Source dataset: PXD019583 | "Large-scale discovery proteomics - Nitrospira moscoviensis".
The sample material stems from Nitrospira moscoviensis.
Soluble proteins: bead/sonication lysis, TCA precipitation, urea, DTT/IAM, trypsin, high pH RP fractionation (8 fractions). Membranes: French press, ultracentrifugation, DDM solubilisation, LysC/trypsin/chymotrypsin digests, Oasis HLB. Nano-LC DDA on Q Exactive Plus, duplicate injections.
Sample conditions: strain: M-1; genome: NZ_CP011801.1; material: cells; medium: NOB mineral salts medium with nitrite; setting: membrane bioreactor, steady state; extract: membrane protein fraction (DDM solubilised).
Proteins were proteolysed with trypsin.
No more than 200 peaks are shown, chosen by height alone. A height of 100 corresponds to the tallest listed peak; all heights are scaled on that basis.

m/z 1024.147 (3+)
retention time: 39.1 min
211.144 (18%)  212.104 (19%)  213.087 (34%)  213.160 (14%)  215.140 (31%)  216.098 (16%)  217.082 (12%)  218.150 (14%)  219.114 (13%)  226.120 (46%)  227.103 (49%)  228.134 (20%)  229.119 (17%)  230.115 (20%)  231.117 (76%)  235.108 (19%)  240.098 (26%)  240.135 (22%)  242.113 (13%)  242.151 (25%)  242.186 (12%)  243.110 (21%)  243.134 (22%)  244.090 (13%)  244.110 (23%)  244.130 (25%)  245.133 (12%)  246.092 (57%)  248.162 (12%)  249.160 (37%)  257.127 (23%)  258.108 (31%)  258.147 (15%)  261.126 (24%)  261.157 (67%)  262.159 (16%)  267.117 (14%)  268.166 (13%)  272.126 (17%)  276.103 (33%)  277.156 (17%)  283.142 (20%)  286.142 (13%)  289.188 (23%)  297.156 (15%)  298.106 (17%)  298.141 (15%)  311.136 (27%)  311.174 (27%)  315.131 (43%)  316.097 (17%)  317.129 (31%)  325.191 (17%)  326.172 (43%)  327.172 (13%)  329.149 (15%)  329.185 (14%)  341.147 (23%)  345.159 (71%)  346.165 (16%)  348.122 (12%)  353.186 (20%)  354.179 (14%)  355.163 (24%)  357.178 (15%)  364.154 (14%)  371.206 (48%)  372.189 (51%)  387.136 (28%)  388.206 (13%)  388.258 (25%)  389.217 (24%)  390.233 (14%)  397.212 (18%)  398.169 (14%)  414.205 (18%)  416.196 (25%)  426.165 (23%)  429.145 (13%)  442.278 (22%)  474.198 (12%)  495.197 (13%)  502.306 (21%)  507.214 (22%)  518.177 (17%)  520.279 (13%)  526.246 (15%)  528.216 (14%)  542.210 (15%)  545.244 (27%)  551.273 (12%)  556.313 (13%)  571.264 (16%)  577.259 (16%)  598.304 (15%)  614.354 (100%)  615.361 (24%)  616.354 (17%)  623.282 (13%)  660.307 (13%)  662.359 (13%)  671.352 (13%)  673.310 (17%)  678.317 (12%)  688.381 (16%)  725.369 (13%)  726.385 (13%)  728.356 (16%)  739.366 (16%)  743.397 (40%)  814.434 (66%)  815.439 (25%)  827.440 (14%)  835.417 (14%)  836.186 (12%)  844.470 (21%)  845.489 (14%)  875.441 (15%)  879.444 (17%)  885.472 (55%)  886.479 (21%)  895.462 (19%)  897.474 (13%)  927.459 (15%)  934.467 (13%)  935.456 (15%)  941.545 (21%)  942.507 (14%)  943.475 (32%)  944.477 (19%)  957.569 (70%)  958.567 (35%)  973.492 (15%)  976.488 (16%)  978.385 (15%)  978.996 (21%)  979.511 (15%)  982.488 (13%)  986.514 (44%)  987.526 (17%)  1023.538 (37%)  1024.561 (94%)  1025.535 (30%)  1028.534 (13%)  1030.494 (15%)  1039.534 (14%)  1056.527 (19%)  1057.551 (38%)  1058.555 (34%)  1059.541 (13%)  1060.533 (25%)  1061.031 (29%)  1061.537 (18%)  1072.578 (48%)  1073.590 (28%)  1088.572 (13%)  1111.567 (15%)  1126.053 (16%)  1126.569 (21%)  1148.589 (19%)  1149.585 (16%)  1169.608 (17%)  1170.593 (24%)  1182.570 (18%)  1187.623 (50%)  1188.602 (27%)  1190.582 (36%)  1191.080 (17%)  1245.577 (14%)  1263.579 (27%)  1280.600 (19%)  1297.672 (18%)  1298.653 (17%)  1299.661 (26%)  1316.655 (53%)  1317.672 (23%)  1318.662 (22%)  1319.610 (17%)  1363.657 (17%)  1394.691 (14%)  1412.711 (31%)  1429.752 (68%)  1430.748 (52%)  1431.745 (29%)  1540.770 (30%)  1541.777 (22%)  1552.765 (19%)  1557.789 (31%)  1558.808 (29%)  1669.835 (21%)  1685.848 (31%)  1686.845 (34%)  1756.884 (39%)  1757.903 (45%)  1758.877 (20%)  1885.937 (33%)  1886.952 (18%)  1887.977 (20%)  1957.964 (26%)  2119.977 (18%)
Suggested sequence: VMNAEMGAM[Oxidation]YAEAQQLEDDLRWIQNK
Match confidence: 55%
Alternatives: VMNAEM[Oxidation]GAMYAEAQQLEDDLRWIQNK [40%]
Fragment annotation, taking the likeliest candidate: 231.117 = b2, 345.159 = b3, 957.569 = y7, 1429.752 = y11, 261.157 = y2, 1316.655 = y10, 1430.748 = y11+i, 372.189 = y3-NH3, 1187.623 = y9, 1072.578 = y8, 371.206 = y3-H2O, 1757.903 = y14+i, 315.131 = int(NAE), 1756.884 = y14, 958.567 = y7+i, 1686.845 = y13+i, 1885.937 = y15, 276.103 = int(GAM[Oxidation]), 943.475 = y15(2+), 1685.848 = y13, 317.129 = int(MNA), 1412.711 = y11-NH3, 1557.789 = y12, 1540.770 = y12-NH3, 1061.031 = y17(2+)+i, 1431.745 = y11+2i, 1073.590 = y8+i, 1263.579 = y21(2+), 311.136 = int(EAQ-H2O), 545.244 = b5, 1299.661 = y10-NH3, 416.196 = b4, 1060.533 = y17(2+), 244.130 = y2-NH3, 389.217 = y3, 1170.593 = y9-NH3, 1541.777 = y12-NH3+i, 844.470 = y6, 502.306 = y4, 978.996 = y16(2+), 1061.537 = y17(2+)+2i, 1886.952 = y15+i, 1169.608 = y9-H2O, 272.126 = int(AEA), 1298.653 = y10-H2O, 1319.610 = y22-NH3(2+), 1363.657 = y23(2+), 688.381 = y5, 262.159 = y2+i, 346.165 = b3+i, 329.149 = int(EAQ), 528.216 = b5-NH3, 364.154 = int(YAE), 827.440 = y6-NH3, 671.352 = y5-NH3, 934.467 = y15-H2O(2+)